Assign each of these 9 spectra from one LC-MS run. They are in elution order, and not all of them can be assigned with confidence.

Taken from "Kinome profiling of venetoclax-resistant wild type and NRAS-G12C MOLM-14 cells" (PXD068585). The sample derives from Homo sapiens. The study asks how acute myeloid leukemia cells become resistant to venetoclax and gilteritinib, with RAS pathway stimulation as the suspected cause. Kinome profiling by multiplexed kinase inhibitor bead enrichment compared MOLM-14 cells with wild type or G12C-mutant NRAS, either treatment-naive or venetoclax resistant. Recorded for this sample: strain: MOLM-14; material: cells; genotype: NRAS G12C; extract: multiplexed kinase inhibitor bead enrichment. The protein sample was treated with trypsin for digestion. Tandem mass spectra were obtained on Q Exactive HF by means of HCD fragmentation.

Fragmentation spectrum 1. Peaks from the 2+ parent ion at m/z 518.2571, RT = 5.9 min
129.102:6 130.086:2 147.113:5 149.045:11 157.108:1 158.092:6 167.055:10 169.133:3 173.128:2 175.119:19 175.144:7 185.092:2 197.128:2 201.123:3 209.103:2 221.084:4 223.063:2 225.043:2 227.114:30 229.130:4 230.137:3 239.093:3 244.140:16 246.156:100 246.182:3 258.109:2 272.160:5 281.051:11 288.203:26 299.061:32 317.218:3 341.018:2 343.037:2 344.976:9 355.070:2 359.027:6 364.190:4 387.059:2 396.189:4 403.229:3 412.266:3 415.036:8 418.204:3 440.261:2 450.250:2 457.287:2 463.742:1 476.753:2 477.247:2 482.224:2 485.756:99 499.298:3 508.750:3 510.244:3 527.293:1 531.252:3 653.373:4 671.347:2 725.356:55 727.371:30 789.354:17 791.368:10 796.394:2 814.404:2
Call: SRPVSM[Oxidation]DAR at M+1
Reliability: 0.99
Molecular formula: C40H71N15O15S
Explained intensity: 66%
Order not fixed by the main ion series: S1-R2, P3-V4, M6-D7
Ion assignments: 175.12 y1 | 246.16 y2 | 791.37 y7 | 396.19 y7²⁺ | 244.14 b2 | 440.26 b4 | 527.29 b5 | 789.35 b7 | 157.11 y1-H2O | 158.09 y1-NH3 | 229.13 y2-NH3 | 531.25 y5-CH4SO | 727.37 y7-CH4SO | 364.19 y7-CH4SO²⁺ | 227.11 b2-NH3 | 725.36 b7-CH4SO | 796.39 b8-CH4SO | 412.27 a4 | 499.30 a5 | 485.76 p-CH4SO²⁺ | 508.75 p-H2O²⁺

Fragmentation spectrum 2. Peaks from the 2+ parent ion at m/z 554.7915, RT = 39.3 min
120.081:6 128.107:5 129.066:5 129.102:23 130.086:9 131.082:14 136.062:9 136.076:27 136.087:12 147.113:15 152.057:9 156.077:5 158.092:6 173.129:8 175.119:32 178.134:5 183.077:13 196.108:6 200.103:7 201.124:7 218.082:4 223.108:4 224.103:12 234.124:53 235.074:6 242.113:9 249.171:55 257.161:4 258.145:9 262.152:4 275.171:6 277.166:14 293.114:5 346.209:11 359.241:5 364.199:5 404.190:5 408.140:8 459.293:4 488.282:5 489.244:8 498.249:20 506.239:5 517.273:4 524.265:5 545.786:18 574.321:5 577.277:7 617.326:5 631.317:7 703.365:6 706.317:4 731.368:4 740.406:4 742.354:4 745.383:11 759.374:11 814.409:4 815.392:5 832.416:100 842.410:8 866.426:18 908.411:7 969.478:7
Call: [Delta:H(2)C(2)]-IHSQEEALR
Reliability: 0.65
Ion assignments: 175.12 y1 | 359.24 y3 | 488.28 y4 | 617.33 y5 | 745.38 y6 | 832.42 y7 | 969.48 y8 | 277.17 b2 | 364.20 b3 | 158.09 y1-NH3 | 814.41 y7-H2O | 815.39 y7-NH3 | 249.17 a2 | 545.79 p-H2O²⁺

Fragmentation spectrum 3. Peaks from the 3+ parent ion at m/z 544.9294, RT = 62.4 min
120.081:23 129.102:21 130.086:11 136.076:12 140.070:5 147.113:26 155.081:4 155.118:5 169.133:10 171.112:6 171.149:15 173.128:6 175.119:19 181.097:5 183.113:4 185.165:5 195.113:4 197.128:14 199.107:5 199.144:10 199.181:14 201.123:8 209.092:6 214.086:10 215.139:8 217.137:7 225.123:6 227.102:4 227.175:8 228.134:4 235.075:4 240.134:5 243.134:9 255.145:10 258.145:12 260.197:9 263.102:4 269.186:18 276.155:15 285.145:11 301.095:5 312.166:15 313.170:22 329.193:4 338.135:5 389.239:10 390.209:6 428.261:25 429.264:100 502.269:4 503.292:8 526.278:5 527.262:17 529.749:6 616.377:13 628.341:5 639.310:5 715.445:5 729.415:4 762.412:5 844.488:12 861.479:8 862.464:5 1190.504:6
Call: VVLMGSTSDLGHC[Carbamidomethyl]EK
Reliability: 0.75
Ion assignments: 147.11 y1 | 276.16 y2 | 1190.50 y11 | 199.14 b2 | 129.10 y1-H2O | 130.09 y1-NH3 | 258.15 y2-H2O | 171.15 a2

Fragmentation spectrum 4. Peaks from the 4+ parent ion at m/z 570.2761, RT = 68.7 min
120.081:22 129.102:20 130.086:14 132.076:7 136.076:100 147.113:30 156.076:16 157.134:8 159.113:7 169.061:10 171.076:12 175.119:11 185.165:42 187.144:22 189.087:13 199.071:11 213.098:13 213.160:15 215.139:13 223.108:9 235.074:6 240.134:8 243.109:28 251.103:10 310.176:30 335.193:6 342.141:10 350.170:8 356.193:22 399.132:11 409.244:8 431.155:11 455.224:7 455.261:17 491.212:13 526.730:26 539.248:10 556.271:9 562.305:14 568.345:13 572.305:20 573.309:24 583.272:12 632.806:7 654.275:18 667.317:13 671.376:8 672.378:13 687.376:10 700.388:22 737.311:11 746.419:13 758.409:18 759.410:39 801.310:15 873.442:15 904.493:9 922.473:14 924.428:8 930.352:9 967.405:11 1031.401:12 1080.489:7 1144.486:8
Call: FNSHESAAHAIVSVNGTTIEGH
Reliability: 0.90
Molecular formula: C97H148N30O34
Explained intensity: 15%
Order not fixed by the main ion series: F1-H9, S13-T17
Ion assignments: 156.08 y1 | 213.10 y2 | 342.14 y3 | 455.22 y4 | 556.27 y5 | 491.21 b9²⁺ | 526.73 b10²⁺ | 583.27 b11²⁺ | 632.81 b12²⁺ | 667.32 b13-H2O²⁺ | 120.08 Imm-F

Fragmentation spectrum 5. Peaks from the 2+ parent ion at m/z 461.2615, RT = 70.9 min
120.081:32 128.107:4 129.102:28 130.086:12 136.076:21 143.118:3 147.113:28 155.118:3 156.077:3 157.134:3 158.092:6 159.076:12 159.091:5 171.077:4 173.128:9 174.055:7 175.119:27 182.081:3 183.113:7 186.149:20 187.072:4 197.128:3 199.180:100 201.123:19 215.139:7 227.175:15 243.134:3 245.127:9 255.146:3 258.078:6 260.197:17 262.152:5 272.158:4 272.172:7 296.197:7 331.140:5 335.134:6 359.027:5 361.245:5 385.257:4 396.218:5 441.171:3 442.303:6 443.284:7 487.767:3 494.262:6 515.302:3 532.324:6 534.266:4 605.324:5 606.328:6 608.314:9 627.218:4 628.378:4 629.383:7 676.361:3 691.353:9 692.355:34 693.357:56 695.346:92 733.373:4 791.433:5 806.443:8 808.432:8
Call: LISGW[Trp->Kynurenin]VSR
Reliability: 0.85
Molecular formula: C41H68N12O12
Explained intensity: 38%
Order not fixed by the main ion series: G4-V6
Ion assignments: 175.12 y1 | 262.15 y2 | 608.31 y5 | 695.35 y6 | 808.43 y7 | 227.18 b2 | 158.09 y1-NH3 | 245.13 y2-NH3 | 534.27 y4-NH3 | 296.20 b3-H2O | 199.18 a2 | 335.13 internal SGW[Trp->Kynurenin] | 159.09 Imm-W

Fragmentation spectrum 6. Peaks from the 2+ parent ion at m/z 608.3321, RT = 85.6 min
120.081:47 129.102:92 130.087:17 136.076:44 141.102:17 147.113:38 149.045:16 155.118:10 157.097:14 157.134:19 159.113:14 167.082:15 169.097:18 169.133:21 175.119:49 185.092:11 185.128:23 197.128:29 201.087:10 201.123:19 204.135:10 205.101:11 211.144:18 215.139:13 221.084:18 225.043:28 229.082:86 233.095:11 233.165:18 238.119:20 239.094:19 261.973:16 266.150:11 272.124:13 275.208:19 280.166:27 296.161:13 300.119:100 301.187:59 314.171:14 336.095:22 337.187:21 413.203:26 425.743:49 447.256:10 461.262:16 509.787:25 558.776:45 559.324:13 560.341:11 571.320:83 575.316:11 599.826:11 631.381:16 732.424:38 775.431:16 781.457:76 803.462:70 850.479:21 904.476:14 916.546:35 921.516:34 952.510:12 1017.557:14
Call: [Acetyl]-DAALATALGDKK
Reliability: 0.65
Ion assignments: 147.11 y1 | 275.21 y2 | 447.26 y4 | 560.34 y5 | 631.38 y6 | 732.42 y7 | 803.46 y8 | 916.55 y9 | 229.08 b2 | 300.12 b3 | 413.20 b4 | 129.10 y1-H2O | 130.09 y1-NH3 | 201.09 a2 | 272.12 a3

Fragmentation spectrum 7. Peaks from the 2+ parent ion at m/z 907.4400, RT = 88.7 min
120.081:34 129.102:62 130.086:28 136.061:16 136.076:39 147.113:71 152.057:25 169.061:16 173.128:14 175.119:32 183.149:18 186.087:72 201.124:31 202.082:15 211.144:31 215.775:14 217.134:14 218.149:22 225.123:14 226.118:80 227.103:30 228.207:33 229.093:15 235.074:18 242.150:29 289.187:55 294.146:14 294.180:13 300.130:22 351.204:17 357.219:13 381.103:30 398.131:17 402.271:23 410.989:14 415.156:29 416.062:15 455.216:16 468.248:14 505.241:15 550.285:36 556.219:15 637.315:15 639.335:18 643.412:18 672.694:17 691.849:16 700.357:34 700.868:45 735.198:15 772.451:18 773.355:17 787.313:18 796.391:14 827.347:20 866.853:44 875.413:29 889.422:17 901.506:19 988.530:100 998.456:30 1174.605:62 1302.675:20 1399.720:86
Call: ANNDPQWSEEQLIAAK
Reliability: 0.99
Molecular formula: C78H120N22O28
Explained intensity: 52%
Order not fixed by the main ion series: A1-N2, Q11-L12
Ion assignments: 147.11 y1 | 218.15 y2 | 289.19 y3 | 402.27 y4 | 643.41 y6 | 772.45 y7 | 901.51 y8 | 988.53 y9 | 1174.61 y10 | 1302.68 y11 | 1399.72 y12 | 700.36 y12²⁺ | 186.09 b2 | 300.13 b3 | 415.16 b4 | 129.10 y1-H2O | 130.09 y1-NH3 | 201.12 y2-NH3 | 691.85 y12-NH3²⁺ | 169.06 b2-NH3 | 398.13 b4-NH3 | 226.12 internal PQ | 229.09 internal NN | 242.15 internal QL

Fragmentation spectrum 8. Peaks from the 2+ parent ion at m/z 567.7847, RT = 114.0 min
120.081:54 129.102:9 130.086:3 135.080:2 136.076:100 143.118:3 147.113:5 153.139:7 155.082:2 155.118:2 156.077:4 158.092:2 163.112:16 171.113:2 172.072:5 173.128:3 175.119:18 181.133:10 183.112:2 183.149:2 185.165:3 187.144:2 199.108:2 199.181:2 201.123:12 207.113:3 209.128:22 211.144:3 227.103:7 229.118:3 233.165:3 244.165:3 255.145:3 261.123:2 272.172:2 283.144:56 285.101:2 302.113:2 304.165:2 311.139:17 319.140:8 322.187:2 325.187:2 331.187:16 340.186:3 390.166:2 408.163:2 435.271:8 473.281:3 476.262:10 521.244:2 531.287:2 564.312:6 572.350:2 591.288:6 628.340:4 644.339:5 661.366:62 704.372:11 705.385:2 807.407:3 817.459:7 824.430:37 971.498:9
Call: YFYPELFR
Reliability: 0.99
Molecular formula: C58H75N11O13
Explained intensity: 67%
Order not fixed by the main ion series: none
Ion assignments: 175.12 y1 | 322.19 y2 | 435.27 y3 | 564.31 y4 | 661.37 y5 | 331.19 y5²⁺ | 824.43 y6 | 971.50 y7 | 311.14 b2 | 158.09 y1-NH3 | 644.34 y5-NH3 | 807.41 y6-NH3 | 283.14 a2 | 199.11 internal PE-CO | 227.10 internal PE | 261.12 internal YP | 340.19 internal PEL | 390.17 internal YPE | 120.08 Imm-F | 136.08 Imm-Y

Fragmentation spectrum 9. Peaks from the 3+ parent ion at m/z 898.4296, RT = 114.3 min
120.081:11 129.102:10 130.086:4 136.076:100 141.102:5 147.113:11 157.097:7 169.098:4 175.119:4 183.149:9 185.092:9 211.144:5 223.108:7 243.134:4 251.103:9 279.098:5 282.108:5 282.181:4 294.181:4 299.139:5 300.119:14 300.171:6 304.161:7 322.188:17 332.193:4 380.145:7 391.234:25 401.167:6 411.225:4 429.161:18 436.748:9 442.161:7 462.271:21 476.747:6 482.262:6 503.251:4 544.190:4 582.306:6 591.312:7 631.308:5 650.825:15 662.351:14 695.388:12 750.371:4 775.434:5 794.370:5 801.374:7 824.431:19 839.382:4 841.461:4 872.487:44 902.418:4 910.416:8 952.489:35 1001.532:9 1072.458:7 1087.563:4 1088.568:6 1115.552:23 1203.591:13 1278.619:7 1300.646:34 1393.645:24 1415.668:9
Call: LAHPYLEQYYDPSDEPIAEAPFK
Reliability: 0.99
Molecular formula: C126H177N27O39
Explained intensity: 88%
Order not fixed by the main ion series: L1-H3, P4-Y5, S13-D14
Ion assignments: 147.11 y1 | 294.18 y2 | 391.23 y3 | 462.27 y4 | 591.31 y5 | 662.35 y6 | 775.43 y7 | 872.49 y8 | 436.75 y8²⁺ | 1001.53 y9 | 1203.59 y11 | 1300.65 y12 | 650.83 y12²⁺ | 1415.67 y13 | 322.19 b3 | 582.31 b5 | 695.39 b6 | 824.43 b7 | 952.49 b8 | 476.75 b8²⁺ | 1115.55 b9 | 1278.62 b10 | 1393.65 b11 | 129.10 y1-H2O | 130.09 y1-NH3 | 1087.56 a9 | 141.10 internal AP-CO | 157.10 internal PS-CO | 169.10 internal AP | 183.15 internal PI-CO | 185.09 internal PS | 211.14 internal PI | 243.13 internal LE | 251.10 internal YD-CO | 279.10 internal YD | 282.11 internal DPS-H2O | 282.18 internal PIA | 300.12 internal DPS | 411.23 internal EPIA | 429.16 internal PSDE | 442.16 internal YYD | 482.26 internal PIAEA | 503.25 internal PYLE | 631.31 internal PYLEQ | 794.37 internal PYLEQY | 120.08 Imm-F | 136.08 Imm-Y | 1088.57 a9 M+1